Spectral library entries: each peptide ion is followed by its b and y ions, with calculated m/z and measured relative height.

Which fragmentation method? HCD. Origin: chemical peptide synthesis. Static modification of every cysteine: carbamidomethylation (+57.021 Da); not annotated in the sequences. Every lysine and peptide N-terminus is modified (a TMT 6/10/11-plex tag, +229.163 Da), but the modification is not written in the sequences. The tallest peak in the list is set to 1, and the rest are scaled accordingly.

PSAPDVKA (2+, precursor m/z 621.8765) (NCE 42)
[327.223, 0.05] "b1";[414.255, 0.72] "b2";[415.253, 0.12] "y6++";[447.313, 0.46] "y2";[485.292, 0.74] "b3"
[546.381, 1.00] "y3";[577.353, 0.12] "b7++";[661.408, 0.04] "y4";[697.372, 0.75] "b5";[758.461, 0.96] "y5"
[796.440, 0.16] "b6";[829.498, 0.17] "y6";[916.530, 0.11] "y7"

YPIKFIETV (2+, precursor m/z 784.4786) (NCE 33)
[118.086, 0.01] "y1";[219.134, 0.04] "y2";[393.234, 0.98] "b1";[480.818, 0.22] "b4++";[490.286, 0.03] "b2"
[554.352, 0.36] "b5++";[588.365, 0.09] "y8++";[603.370, 0.06] "b3";[610.894, 0.58] "b6++";[675.415, 1.00] "b7++"
[725.939, 0.44] "b8++";[960.628, 0.02] "b4";[965.587, 0.09] "y6";[1078.671, 0.02] "y7";[1107.697, 0.02] "b5"
[1175.724, 0.65] "y8";[1220.781, 0.01] "b6";[1349.823, 0.02] "b7"

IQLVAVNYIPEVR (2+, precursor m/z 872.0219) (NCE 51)
[175.119, 0.57] "y1";[274.187, 0.47] "y2";[343.254, 0.70] "b1";[471.313, 1.00] "b2";[500.283, 0.15] "y4"
[584.397, 0.58] "b3";[613.367, 0.03] "y5";[683.465, 0.35] "b4";[754.502, 0.30] "b5";[776.430, 0.01] "y6"
[853.571, 0.04] "b6";[967.614, 0.03] "b7"

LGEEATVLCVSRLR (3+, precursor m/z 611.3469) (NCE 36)
[175.119, 0.57] "y1";[222.656, 0.02] "y3++";[266.172, 0.04] "y4++";[288.203, 0.10] "y2";[315.706, 0.08] "y5++"
[343.254, 0.17] "b1";[395.721, 0.11] "y6++";[400.276, 0.05] "b2";[444.304, 0.02] "y3";[452.263, 0.17] "y7++"
[501.797, 0.08] "y8++";[529.318, 0.26] "b3";[531.336, 0.13] "y4";[552.321, 0.06] "y9++";[587.840, 0.26] "y10++"
[630.405, 0.14] "y5";[652.361, 0.18] "y11++";[658.361, 0.54] "b4";[716.882, 0.04] "y12++";[729.398, 0.57] "b5"
[745.393, 0.48] "y13++";[772.919, 0.41] "b12++";[790.435, 0.28] "y6";[829.461, 0.34] "b13++";[830.446, 1.00] "b6"
[903.519, 0.20] "y7";[929.514, 0.43] "b7";[1002.588, 0.05] "y8";[1042.598, 0.16] "b8";[1103.635, 0.03] "y9"
[1202.629, 0.05] "b9";[1388.729, 0.01] "b11"

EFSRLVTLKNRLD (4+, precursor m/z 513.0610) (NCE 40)
[247.129, 0.08] "y2";[359.213, 0.46] "b1";[375.211, 0.62] "b4++";[431.753, 0.08] "b5++";[437.769, 0.15] "y5++"
[481.287, 0.08] "b6++";[494.311, 0.31] "y6++";[506.281, 0.38] "b2";[511.657, 0.77] "b9+++";[531.811, 0.31] "b7++"
[544.835, 0.85] "y7++";[549.671, 0.54] "b10+++";[564.344, 0.31] "y12+++";[588.353, 0.15] "b8++";[593.313, 0.15] "b3"
[594.369, 1.00] "y8++";[650.911, 0.69] "y9++"

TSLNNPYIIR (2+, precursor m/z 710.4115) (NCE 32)
[175.119, 1.00] "y1";[288.203, 0.11] "y2";[331.218, 0.20] "b1";[401.287, 0.05] "y3";[418.250, 0.14] "b2"
[531.334, 0.09] "b3";[645.377, 0.21] "b4";[661.403, 0.20] "y5";[759.420, 0.66] "b5";[775.446, 0.09] "y6"
[889.489, 0.15] "y7";[1002.573, 0.12] "y8";[1019.536, 0.28] "b7";[1089.605, 0.26] "y9";[1132.620, 0.32] "b8"

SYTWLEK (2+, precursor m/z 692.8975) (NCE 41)
[317.202, 0.82] "b1";[376.276, 1.00] "y1";[480.266, 0.48] "b2";[505.318, 0.62] "y2";[581.313, 0.81] "b3"
[618.402, 0.47] "y3";[767.393, 0.70] "b4";[804.482, 0.22] "y4";[880.477, 0.42] "b5";[1009.519, 0.23] "b6"

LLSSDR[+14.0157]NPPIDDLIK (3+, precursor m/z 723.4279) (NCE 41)
[343.254, 0.64] "b1";[376.276, 1.00] "y1";[456.338, 0.31] "b2";[458.277, 0.31] "b6++";[489.360, 0.32] "y2"
[515.298, 0.25] "b7++";[521.821, 0.05] "y7++";[543.370, 0.21] "b3";[563.825, 0.10] "b8++";[570.347, 0.32] "y8++"
[602.444, 0.49] "y3";[630.402, 0.11] "b4";[668.893, 0.03] "b10++";[712.427, 0.14] "y10++";[717.471, 0.38] "y4"
[726.406, 0.22] "b11++";[745.429, 0.51] "b5";[783.920, 0.52] "b12++";[832.498, 0.24] "y5";[840.462, 0.10] "b13++"
[856.973, 0.04] "y13++";[897.004, 0.03] "b14++";[913.515, 0.07] "y14++";[915.546, 0.03] "b6";[945.582, 0.08] "y6"
[1029.589, 0.06] "b7";[1042.635, 0.21] "y7";[1139.687, 0.21] "y8";[1253.730, 0.03] "y9";[1566.833, 0.06] "b12"

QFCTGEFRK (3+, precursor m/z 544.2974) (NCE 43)
[120.081, 0.76] "imm. F";[266.692, 0.05] "y2++";[340.226, 0.86] "y3++";[358.229, 1.00] "b1";[376.276, 0.85] "y1"
[433.258, 0.06] "y5++";[483.782, 0.05] "y6++";[505.297, 0.43] "b2";[532.377, 0.01] "y2";[563.797, 0.06] "y7++"
[628.308, 0.04] "b8++";[637.332, 0.59] "y8++";[665.328, 0.16] "b3";[679.445, 0.04] "y3";[766.376, 0.07] "b4"
[823.397, 0.13] "b5";[865.509, 0.03] "y5";[952.440, 0.15] "b6";[966.557, 0.04] "y6";[1099.508, 0.03] "b7"
[1126.588, 0.04] "y7";[1273.656, 0.05] "y8"

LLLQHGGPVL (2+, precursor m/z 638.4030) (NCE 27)
[328.223, 0.12] "y3";[343.254, 0.02] "b1";[385.245, 0.06] "y4";[417.774, 0.05] "b5++";[442.266, 0.06] "y5"
[446.284, 0.11] "b6++";[456.338, 0.03] "b2";[474.795, 0.22] "b7++";[523.321, 0.09] "b8++";[569.422, 0.04] "b3"
[572.856, 1.00] "b9++";[579.325, 0.08] "y6";[697.481, 0.14] "b4";[834.540, 0.16] "b5";[891.561, 0.07] "b6"
[933.552, 0.02] "y9";[948.583, 0.09] "b7"